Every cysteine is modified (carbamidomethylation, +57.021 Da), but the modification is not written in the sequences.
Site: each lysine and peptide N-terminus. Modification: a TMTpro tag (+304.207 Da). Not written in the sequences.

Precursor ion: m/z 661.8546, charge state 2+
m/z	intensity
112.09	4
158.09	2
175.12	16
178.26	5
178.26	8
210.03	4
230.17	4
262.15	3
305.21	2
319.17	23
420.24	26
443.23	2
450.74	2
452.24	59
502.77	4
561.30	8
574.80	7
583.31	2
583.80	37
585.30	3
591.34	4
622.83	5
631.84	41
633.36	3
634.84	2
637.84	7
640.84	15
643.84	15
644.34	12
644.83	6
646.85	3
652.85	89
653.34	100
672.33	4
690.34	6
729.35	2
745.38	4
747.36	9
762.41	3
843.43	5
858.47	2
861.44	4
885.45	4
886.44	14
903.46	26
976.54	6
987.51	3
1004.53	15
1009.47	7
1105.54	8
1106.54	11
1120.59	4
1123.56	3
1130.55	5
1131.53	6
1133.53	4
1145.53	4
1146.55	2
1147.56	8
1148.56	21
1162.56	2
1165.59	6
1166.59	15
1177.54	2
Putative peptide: DGRELEGSR, 0.99
Elemental formula: C47[13C]7H92N16[15N]2O20 | Calculated monoisotopic mass: 1321.6911 Da | Precursor mass error: +2.7 ppm | Cleavages seen: 6 of 8 | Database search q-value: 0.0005 | Source protein: Nidogen-1 (Nid1, P10493) | Position in protein: 900-908 | Protein's organism: Mus musculus | Precursor neutral mass: 1321.695 Da | Order not shown by the fragments: G2-R3, L5-E6
Labelled peaks: 653.34 (precursor-NH3 2+); 652.85 (precursor-H2O 2+); 452.24 (y8 2+); 903.46 (y8); 420.24 (b1); 319.17 (y3); 175.12 (y1); 1004.53 (b6); 886.44 (y8-NH3); 561.30 (y5); 574.80 (b8 2+); 690.34 (y6); 976.54 (a6); 672.33 (y6-H2O); 745.38 (b4-NH3); 112.09 (immonium R-NH3); 502.77 (b6 2+); 885.45 (y8-H2O); 762.41 (b4); 987.51 (b6-NH3); 262.15 (y2); 633.36 (b3); 443.23 (y8-H2O 2+); 305.21 (tag ion); 858.47 (b5-NH3); 158.09 (y1-NH3)

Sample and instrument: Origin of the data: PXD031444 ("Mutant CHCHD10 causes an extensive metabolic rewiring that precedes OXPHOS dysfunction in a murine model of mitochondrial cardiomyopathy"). Source organism: Mus musculus. The sample: material: heart. Proteins were digested with trypsin. Which instrument and fragmentation? Orbitrap Fusion Lumos and HCD.